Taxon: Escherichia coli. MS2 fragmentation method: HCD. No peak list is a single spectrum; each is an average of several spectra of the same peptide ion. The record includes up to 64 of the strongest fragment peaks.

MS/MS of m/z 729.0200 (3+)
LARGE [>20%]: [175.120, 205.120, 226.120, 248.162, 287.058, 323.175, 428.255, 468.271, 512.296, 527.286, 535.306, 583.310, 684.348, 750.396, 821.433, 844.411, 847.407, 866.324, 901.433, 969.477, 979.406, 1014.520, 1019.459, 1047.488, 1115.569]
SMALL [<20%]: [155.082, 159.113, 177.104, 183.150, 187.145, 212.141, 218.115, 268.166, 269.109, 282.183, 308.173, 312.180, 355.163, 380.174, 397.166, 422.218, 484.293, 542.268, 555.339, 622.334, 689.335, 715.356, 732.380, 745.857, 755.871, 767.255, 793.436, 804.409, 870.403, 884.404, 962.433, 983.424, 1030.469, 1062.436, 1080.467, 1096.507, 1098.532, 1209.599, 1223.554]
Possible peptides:
1. SQAPQEGC(cam)VLTIGNFDGVHR (90%)
Modifications: carbamidomethylation on C8 | Theoretical neutral mass: 2184.0382 Da | Share of listed intensity explained: 25% | Cleavages seen: 7 of 19 | Stretches of unproven order: S1-L10, N14-D16, G17-V18
Assigned peaks:
901.433,y8
468.271,y4
175.120,y1
1115.569,y10
1014.520,y9
844.411,y7
312.180,y2
884.404,y8-NH3
355.163,PQE internal
1098.532,y10-NH3